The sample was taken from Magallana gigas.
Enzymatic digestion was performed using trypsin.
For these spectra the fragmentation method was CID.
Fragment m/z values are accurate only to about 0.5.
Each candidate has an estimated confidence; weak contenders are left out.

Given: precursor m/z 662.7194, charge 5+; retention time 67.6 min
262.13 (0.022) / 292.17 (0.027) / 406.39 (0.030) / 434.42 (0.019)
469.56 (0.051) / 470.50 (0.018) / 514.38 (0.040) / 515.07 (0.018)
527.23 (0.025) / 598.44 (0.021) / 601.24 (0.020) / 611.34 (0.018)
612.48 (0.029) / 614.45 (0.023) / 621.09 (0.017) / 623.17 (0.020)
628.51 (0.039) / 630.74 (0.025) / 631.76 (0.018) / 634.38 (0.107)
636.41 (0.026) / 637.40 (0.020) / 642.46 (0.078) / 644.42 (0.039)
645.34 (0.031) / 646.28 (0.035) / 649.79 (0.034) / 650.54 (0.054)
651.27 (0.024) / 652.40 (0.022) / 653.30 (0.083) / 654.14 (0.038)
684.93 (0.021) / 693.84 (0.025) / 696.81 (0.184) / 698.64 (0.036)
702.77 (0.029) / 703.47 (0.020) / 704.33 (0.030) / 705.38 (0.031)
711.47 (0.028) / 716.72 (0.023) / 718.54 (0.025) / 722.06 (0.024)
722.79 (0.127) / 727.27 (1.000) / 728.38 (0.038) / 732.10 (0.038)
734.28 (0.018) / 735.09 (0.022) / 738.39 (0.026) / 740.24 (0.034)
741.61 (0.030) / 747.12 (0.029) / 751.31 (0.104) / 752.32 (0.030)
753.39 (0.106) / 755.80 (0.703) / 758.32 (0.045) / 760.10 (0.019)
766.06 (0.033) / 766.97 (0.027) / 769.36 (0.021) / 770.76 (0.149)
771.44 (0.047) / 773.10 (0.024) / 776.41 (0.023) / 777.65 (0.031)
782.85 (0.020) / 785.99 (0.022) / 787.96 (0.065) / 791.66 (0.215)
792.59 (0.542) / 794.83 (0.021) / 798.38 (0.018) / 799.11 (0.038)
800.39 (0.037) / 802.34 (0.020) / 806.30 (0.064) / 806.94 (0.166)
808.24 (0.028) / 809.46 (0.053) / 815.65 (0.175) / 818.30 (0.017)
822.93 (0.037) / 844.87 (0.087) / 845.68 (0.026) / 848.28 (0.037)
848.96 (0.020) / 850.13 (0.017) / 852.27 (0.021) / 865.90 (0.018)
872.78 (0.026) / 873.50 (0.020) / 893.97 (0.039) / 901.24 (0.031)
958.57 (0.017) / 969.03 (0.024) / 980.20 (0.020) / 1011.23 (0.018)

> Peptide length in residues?
Residues: 29.

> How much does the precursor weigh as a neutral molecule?
Computed: 3308.561 Da. Method: (m/z − 1.00728) × 5.

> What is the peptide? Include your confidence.
SGFNPQHVADGLYGNHLNVM[Oxidation]DWTTHELIK (prob. 98%)

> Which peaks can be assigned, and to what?
755.80 b21-H2O 3+ | 791.66 y20 3+ | 696.81 y17 3+ | 770.76 b15-H2O 2+ or b15-NH3 2+ | 722.79 b14 2+ | 753.39 y19 3+ | 751.31 b7-NH3 | 752.32 b7-NH3 M+1 | 292.17 b3

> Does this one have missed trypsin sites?
The peptide contains none.

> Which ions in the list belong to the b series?
b3 and b14.